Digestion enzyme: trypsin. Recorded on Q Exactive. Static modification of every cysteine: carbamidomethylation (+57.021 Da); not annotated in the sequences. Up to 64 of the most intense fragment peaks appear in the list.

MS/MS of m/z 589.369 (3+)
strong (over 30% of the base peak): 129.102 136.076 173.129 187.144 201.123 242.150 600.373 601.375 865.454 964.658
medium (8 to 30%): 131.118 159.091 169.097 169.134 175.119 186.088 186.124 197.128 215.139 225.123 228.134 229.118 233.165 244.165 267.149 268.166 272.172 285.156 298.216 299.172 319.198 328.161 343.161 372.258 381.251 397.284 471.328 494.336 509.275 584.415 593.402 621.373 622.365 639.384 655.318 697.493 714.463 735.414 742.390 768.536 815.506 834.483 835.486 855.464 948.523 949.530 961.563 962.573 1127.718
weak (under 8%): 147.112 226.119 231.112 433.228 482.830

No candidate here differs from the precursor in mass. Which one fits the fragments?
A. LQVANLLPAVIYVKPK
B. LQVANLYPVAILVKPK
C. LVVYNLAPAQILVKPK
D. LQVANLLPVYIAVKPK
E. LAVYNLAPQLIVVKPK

LQVANLYPVAILVKPK (B).

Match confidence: 0.99
Peak assignments: {"147.112": "y(1)", "244.165": "y(2)", "372.258": "y(3)", "471.328": "y(4)", "584.415": "y(5)", "697.493": "y(6)", "768.536": "y(7)", "964.658": "y(9)", "482.830": "y(9)++", "1127.718": "y(10)", "242.150": "b(2)", "639.384": "b(6)", "129.102": "y(1)-H2O", "225.123": "b(2)-NH3", "509.275": "b(5)-NH3", "621.373": "b(6)-H2O", "622.365": "b(6)-NH3", "268.166": "int(PVA)", "285.156": "int(VAN)", "299.172": "int(QVA)", "381.251": "int(PVAI)", "397.284": "int(VAIL)", "494.336": "int(PVAIL)", "593.402": "int(PVAILV)", "136.076": "imm Y"}